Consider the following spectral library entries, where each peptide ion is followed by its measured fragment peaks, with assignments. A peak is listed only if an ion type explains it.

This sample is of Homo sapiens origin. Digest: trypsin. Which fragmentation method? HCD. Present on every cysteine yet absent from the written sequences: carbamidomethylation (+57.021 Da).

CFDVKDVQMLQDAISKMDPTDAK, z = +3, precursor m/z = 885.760
101.0721 14 immonium Q
104.0539 15 immonium M
120.0820 13 immonium F
129.1032 31 y1-H2O
147.1137 17 y1
218.1513 50 y2
280.1133 25 a2
308.1082 18 b2
423.1367 48 b3
496.7346 18 b8²⁺
531.2812 100 y5
646.3141 21 y6
740.3380 14 b12²⁺
777.3513 24 y7
880.0864 15 parent-NH3³⁺
905.4445 12 y8
992.4717 60 y9
1003.4878 15 y18²⁺
1063.0022 29 b18²⁺
1063.4999 42 b18²⁺ M+1
1067.5397 14 y19²⁺
1068.0425 22 y19²⁺ M+1
1105.5610 21 y10
1123.4999 15 b9
1176.6016 14 y11
1291.6300 15 y12
Probability: 99%

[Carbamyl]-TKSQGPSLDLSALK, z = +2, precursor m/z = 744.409
101.0709 25 immonium Q
129.1022 100 y1-H2O
130.0861 22 y1-NH3
147.1127 36 y1
216.0976 26 SQ internal
256.1288 55 b2-NH3
260.1966 30 y2
273.1184 11 SQG internal
273.1554 66 b2
331.2337 18 y3
342.1776 13 b3-H2O
343.1612 21 b3-NH3
360.1880 26 b3
413.2026 29 PSLD internal
418.2654 47 y4
531.3488 47 y5
646.3763 43 y6
759.4606 19 y7
846.4943 14 y8
943.5449 59 y9
1000.5654 93 y10
1111.5975 20 y11-NH3
1215.6565 57 y12
Probability: 98%

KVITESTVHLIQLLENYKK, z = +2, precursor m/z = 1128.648
110.0715 24 immonium H
129.1019 100 y1-H2O
136.0754 24 immonium Y
275.2063 24 y2
292.1641 26 YK internal
323.2434 24 b3-H2O
341.2545 22 b3
357.1747 20 LEN internal
552.3114 47 y4
675.3912 20 b12²⁺
681.3561 28 y5
731.9357 12 b13²⁺
759.4214 11 b7
794.4392 30 y6
840.4782 25 b8-H2O
858.4960 39 b8
907.5179 35 y7
995.5502 55 b9
1015.0557 21 y17²⁺
1018.5512 37 y8-NH3
1035.5881 39 y8
1064.6115 21 y18²⁺
1108.6254 62 b10
1119.6559 18 parent-H2O²⁺
1120.1384 37 parent-NH3²⁺
1148.6571 33 y9
1221.7202 40 b11
1261.7510 41 y10
1349.7827 12 b12
1398.8053 94 y11
1497.8732 11 y12
1685.9357 21 y14
Probability: 99%

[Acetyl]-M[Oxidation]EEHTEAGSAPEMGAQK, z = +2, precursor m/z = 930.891
129.1020 23 y1-H2O
190.0523 19 b1
227.1016 14 PE internal
257.1605 12 y2-H2O
258.1431 16 y2-NH3
403.2310 59 y4
534.2680 19 y5
585.1937 48 b4
707.3229 25 y14²⁺
742.3496 13 y7-H2O
760.3677 100 y7
815.2828 22 b6
831.4036 17 y8
886.3236 19 b7
898.8912 71 parent-CH4SO²⁺
921.8737 20 parent-H2O²⁺
943.3360 18 b8
975.4465 40 y10
1012.3619 20 b9-H2O
1037.4144 18 b10-CH4SO
1046.4893 24 y11
1083.4037 43 b10-H2O
1101.4165 24 b10
1175.5441 21 y12
1276.5911 67 y13
Probability: 99%